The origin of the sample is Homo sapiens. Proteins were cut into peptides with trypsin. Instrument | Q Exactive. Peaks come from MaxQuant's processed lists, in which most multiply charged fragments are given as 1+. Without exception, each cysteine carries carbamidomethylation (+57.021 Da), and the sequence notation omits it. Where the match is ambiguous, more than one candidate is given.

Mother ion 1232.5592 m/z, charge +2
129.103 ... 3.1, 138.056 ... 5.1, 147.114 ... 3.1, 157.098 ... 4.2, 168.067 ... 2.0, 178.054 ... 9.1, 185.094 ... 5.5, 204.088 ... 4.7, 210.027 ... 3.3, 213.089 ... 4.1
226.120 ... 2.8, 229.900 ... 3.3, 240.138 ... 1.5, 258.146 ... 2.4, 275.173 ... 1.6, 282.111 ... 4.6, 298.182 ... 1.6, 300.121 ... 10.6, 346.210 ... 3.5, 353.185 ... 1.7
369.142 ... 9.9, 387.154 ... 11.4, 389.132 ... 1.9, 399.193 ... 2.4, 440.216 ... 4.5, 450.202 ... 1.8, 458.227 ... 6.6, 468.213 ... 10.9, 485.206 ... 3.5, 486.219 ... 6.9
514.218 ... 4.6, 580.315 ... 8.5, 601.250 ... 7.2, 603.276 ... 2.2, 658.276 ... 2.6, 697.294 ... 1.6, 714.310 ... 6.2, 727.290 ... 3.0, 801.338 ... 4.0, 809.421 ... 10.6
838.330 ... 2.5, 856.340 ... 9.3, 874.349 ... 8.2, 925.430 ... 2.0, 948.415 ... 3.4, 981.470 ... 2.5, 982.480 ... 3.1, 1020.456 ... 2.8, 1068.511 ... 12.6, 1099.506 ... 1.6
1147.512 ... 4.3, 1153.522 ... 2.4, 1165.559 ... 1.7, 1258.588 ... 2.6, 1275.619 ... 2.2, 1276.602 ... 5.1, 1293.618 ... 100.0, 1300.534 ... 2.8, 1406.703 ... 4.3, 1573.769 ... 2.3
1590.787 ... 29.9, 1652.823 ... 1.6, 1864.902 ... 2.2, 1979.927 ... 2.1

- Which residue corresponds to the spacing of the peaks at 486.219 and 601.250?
  A residue mass of 115.027, that of asparagine (N) with deamidation, matches the observed gap of 115.031.

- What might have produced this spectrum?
  SPDSVN[+0.9840]GSEPSIPQSGDTQSFAQK [almost certain]

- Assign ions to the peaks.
  y1 (147.114), y2 (275.173), y3 (346.210), y5 (580.315), y7 (809.421), y9 (981.470), y10 (1068.511), y12 (1293.618), y13 (1406.703), y15 (1590.787), b2 (185.094), b3 (300.121), b4 (387.154), b5 (486.219), b6 (601.250), b7 (658.276), b9 (874.349), y1-18 (129.103), y2-17 (258.146), y15-17 (1573.769), b3-18 (282.111), b4-18 (369.142), b5-18 (468.213), b8-18 (727.290), b9-18 (856.340), a2 (157.098), a5 (458.227), internal PD (213.089), internal PQ (226.120), internal N[+0.9840]GSE (389.132), internal PDSV (399.193), internal PQSGD (485.206), internal PDSVN[+0.9840] (514.218), y9 M+1 (982.480)

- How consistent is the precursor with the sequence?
  With a calculated m/z of 1232.5592, the error comes to 0.0 ppm.

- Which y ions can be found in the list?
  y1, y2, y3, y5, y7, y9, y10, y12, y13 and y15.

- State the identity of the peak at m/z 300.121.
  The peak at m/z 300.121 comes from b3, that is, the first 3 residues (SPD), charge 1+.